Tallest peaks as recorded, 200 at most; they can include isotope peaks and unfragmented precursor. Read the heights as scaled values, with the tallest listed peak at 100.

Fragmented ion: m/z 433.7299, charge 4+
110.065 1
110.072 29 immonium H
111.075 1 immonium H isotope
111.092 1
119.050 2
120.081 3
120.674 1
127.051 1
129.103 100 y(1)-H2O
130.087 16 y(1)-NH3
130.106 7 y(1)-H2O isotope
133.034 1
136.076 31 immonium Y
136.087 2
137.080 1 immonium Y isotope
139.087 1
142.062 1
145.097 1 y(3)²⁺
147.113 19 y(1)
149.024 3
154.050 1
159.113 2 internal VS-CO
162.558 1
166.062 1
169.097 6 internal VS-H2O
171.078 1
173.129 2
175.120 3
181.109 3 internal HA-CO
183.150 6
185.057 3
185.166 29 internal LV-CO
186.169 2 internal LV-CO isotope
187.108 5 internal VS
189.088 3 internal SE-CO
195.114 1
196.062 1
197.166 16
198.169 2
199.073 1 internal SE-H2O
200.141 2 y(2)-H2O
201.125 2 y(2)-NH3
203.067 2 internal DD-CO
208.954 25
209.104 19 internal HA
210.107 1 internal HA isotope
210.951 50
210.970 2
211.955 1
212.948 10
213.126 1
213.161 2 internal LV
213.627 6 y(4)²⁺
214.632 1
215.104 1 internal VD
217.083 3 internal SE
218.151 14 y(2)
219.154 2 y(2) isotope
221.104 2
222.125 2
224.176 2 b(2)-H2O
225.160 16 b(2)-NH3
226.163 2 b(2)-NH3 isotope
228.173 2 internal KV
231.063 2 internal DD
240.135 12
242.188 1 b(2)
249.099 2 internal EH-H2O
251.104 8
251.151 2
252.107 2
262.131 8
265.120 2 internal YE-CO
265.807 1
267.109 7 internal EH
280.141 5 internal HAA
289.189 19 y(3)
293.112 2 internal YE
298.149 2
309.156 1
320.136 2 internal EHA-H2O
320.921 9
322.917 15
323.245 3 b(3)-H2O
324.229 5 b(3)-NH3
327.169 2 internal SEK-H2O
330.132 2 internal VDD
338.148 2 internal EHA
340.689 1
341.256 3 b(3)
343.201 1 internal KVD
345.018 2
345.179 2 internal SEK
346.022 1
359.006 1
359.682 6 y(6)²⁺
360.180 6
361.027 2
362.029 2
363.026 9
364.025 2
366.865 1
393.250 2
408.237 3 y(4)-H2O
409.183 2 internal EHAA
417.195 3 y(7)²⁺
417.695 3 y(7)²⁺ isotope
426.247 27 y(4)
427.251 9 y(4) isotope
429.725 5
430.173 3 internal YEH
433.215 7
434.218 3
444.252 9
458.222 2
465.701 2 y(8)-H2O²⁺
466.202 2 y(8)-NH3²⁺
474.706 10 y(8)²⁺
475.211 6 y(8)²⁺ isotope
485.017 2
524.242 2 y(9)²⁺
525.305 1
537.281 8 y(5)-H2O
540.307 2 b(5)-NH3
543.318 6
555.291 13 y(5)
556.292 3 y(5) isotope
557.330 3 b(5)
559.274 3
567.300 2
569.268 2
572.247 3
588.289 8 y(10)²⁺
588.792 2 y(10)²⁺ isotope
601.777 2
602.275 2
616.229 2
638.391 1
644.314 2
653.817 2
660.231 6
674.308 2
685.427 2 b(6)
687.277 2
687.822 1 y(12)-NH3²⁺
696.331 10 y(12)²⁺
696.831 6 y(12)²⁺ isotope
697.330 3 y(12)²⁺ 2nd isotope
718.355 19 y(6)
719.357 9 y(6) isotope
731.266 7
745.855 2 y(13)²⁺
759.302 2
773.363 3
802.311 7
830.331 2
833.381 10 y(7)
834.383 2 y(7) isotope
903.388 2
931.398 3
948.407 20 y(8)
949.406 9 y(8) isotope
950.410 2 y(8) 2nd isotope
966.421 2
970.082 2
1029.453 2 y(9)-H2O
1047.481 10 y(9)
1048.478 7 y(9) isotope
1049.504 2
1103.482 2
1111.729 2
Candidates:
1. KLVSEKVDDYEHAAK	99%
Chemical formula: C76H122N20O26
Calculated mass: 1730.8839 Da
Backbone bonds with an ion: 12 of 14
Protein match: mRNA cap guanine-N(7) methyltransferase (RNMT, O43148)
Species: Homo sapiens
Residues whose order the peaks leave open: K1-L2, S4-E5

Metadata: The sample material stems from Homo sapiens. The spectra were recorded with HCD fragmentation.